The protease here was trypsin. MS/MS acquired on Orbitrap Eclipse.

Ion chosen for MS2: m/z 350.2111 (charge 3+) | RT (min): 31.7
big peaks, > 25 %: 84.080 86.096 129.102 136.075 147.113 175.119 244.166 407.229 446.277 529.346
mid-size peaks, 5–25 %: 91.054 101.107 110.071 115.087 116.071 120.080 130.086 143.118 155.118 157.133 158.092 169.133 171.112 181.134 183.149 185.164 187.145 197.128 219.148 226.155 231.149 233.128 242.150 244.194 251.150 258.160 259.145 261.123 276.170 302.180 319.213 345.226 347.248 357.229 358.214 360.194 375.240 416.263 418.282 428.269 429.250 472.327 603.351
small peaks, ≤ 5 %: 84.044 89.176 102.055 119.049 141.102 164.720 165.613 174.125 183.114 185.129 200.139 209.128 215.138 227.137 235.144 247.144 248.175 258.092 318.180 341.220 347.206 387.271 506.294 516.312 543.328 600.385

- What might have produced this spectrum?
  #1 KFVAPVYPK (confident, 99%)

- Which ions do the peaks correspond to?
  84.080 = K-NH3 immonium | 101.107 = a(1) | 120.080 = F immonium | 129.102 = y(1)-H2O | 130.086 = y(1)-NH3 | 136.075 = Y immonium | 143.118 = internal VA-CO | 147.113 = y(1) | 169.133 = internal PV-CO | 171.112 = internal VA | 197.128 = internal PV | 219.148 = internal FV-CO | 226.155 = y(2)-H2O | 227.137 = y(2)-NH3 | 233.128 = internal YP-CO | 244.166 = y(2) | 247.144 = internal FV | 248.175 = a(2) | 258.160 = b(2)-H2O | 259.145 = b(2)-NH3 | 261.123 = internal YP | 276.170 = b(2) | 302.180 = y(5)^2 | 318.180 = internal FVA | 347.248 = a(3) | 357.229 = b(3)-H2O | 358.214 = b(3)-NH3 | 360.194 = internal PVY | 375.240 = b(3) | 407.229 = y(3) | 418.282 = a(4) | 428.269 = b(4)-H2O | 429.250 = b(4)-NH3 | 446.277 = b(4) | 506.294 = y(4) | 543.328 = b(5) | 603.351 = y(5)

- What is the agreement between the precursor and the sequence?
  The calculated m/z equals 350.2112; accordingly, the error equals -0.2 ppm.

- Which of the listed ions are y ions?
  y1, y2, y3, y4 and y5.

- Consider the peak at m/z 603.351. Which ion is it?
  It is y(5) at m/z 603.351: the last 5 residues (PVYPK), charge 1+.